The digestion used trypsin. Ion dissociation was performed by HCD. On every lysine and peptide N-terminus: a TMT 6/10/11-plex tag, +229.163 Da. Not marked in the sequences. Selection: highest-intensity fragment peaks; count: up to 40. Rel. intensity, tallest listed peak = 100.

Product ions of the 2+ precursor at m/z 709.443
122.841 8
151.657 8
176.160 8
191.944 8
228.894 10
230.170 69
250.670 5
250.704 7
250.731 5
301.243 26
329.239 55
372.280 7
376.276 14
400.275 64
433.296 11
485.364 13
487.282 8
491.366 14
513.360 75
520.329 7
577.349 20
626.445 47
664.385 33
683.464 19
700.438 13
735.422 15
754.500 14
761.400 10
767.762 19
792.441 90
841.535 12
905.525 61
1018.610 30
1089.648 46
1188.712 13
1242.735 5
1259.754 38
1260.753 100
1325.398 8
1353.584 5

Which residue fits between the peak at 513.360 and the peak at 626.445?
Observed 113.085, residue mass 113.084, matched to leucine or isoleucine (L/I).

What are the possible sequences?
VAIIGASGSGK
Certainty: 0.99

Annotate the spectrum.
whole tag (230.170) | a1 (301.243) | b1 (329.239) | a2 (372.280) | y1 (376.276) | b2 (400.275) | y2 (433.296) | a3 (485.364) | b3 (513.360) | y3 (520.329) | y4 (577.349) | b4 (626.445) | y5 (664.385) | b5 (683.464) | precursor-H2O 2+ (700.438) | y6 (735.422) | b6 (754.500) | y7 (792.441) | b7 (841.535) | y8 (905.525) | y9 (1018.610) | y10 (1089.648)

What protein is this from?
Thiol reductant ABC exporter subunit CydD (cydD, A0AAP8LVS6), residues 363 to 373 (not unique: other genes encoding it, 1).